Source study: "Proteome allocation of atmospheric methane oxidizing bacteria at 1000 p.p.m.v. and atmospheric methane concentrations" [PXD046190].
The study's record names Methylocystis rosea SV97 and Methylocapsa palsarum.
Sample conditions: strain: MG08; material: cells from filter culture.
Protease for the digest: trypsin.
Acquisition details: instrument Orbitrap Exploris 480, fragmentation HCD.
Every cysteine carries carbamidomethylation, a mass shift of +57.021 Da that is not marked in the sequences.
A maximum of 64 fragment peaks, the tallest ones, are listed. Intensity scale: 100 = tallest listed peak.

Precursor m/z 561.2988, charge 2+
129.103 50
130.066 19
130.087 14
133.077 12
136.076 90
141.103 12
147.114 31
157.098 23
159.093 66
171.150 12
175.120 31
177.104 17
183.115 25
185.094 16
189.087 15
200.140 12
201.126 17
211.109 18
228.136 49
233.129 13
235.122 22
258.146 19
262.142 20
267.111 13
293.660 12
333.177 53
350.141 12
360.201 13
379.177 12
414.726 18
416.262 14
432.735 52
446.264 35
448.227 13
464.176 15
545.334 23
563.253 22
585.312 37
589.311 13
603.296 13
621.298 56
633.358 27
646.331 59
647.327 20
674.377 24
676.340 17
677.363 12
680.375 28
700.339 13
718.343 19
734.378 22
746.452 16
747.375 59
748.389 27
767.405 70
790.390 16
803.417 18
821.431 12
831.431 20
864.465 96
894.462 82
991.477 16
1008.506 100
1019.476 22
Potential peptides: none found
Neutral mass: 1120.583 Da